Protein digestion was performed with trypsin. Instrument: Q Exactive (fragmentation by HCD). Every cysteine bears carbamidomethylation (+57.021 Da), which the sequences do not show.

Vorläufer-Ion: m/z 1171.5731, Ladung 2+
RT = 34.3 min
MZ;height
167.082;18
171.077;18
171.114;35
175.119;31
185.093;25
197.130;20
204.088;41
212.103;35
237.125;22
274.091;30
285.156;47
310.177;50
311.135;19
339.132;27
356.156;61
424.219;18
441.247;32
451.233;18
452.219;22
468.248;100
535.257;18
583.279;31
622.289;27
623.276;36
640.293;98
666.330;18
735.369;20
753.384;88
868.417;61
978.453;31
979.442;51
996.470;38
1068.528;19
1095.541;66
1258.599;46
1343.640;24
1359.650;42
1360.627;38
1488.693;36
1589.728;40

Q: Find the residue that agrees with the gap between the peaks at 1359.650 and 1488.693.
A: Difference 129.043, in line with glutamate (E) (residue mass 129.043).

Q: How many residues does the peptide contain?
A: 22 amino acid residues.

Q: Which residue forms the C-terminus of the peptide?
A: Lysine [K].

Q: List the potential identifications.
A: VANPSGNLTETYVQDLGDGTYK
Confidence: very high

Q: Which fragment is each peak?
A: 310.177 (y_2), 468.248 (y_4), 583.279 (y_5), 868.417 (y_8), 996.470 (y_9), 1095.541 (y_10), 1258.599 (y_11), 1359.650 (y_12), 1488.693 (y_13), 171.114 (b_2), 285.156 (b_3), 753.384 (b_8), 1589.728 (b_15), 978.453 (y_9-18), 979.442 (y_9-17), 451.233 (b_5-18), 452.219 (b_5-17), 622.289 (b_7-18), 623.276 (b_7-17), 735.369 (b_8-18), 167.082 (internal PS-18), 185.093 (internal PS), 212.103 (internal NP), 356.156 (internal NPSG)

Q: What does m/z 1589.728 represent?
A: Ion b_15 is the peak at m/z 1589.728: the first 15 residues (VANPSGNLTETYVQD), charge 1+.

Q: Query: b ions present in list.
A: b2, b3, b8 and b15.

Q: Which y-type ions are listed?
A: y2, y4, y5, y8, y9, y10, y11, y12 and y13.